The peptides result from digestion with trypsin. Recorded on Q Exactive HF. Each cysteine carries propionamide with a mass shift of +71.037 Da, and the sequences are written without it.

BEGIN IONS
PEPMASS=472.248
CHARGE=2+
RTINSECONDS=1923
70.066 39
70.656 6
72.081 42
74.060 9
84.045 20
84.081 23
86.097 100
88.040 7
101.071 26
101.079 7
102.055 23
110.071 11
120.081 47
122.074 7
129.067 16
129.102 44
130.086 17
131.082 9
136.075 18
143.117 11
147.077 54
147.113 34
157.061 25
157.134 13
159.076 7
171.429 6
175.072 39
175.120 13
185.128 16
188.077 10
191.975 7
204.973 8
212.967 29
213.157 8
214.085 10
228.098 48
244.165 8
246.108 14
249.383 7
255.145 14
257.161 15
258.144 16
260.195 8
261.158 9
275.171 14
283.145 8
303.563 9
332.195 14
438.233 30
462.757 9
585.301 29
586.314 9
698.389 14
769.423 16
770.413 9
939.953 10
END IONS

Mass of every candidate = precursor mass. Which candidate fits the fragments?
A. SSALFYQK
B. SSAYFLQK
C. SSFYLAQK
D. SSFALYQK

SSALFYQK (A).

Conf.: very strong
Peak annotations: 86.10 imm. L/I, 147.08 a2, 228.10 b3-H2O, 120.08 imm. F, 129.10 y1-H2O, 175.07 b2, 147.11 y1, 438.23 y3, 585.30 y4, 101.07 imm. Q, 157.06 b2-H2O, 84.08 imm. K-NH3, 84.05 imm. Q-NH3, 136.08 imm. Y, 130.09 y1-NH3, 258.14 y2-NH3, 185.13 internal AL, 769.42 y6, 257.16 y2-H2O, 275.17 y2, 246.11 b3, 332.20 internal ALF, 698.39 y5, 157.13 internal AL-CO, 261.16 internal LF, 131.08 internal SA-CO, 159.08 internal SA